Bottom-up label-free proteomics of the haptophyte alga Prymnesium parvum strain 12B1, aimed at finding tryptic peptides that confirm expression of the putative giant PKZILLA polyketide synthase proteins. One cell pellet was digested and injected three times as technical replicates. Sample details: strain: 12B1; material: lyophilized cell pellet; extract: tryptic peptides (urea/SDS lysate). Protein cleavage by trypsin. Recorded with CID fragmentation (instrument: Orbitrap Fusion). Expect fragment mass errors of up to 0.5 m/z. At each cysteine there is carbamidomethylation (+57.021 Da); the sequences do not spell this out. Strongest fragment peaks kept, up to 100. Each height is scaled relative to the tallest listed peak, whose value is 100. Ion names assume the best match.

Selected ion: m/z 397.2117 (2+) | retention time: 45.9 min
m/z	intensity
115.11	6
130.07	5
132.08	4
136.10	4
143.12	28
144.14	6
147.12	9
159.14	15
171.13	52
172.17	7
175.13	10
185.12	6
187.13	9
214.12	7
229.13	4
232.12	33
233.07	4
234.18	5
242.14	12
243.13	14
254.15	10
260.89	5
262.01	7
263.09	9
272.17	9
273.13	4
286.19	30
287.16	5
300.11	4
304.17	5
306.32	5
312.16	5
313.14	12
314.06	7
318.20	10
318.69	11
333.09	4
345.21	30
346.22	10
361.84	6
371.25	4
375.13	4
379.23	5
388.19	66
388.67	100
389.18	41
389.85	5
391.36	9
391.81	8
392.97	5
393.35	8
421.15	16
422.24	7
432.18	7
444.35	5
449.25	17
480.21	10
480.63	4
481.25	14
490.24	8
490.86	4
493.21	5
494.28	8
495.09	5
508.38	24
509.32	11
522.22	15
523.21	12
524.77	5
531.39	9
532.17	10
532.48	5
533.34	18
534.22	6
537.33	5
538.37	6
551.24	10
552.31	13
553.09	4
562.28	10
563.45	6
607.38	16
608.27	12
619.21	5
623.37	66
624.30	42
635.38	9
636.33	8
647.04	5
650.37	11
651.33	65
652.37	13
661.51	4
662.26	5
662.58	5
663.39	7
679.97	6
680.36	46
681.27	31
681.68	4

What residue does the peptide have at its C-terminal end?
Arginine, symbol R.

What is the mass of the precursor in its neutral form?
That works out to 792.409 Da: (m/z − 1.00728) × 2.

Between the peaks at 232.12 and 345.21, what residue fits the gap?
A gap of 113.09 fits leucine or isoleucine (L/I), residue mass 113.08.

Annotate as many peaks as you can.
y1	175.13
y2	232.12
y3	345.21
y4	508.38
y5	623.37
y6	680.36
b2	171.13
b3	286.19
b4	449.25
b5	562.28
y2-H2O	214.12
a2	143.12
precursor-H2O^2	388.19
Imm-Y	136.10

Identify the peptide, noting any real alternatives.
LGDYLGR
Conf.: 98%
Lower-ranked matches: none found

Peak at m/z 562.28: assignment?
The peak at m/z 562.28 is assigned to b5, which represents the first 5 residues (LGDYL), charge 1+.

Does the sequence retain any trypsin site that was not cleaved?
No.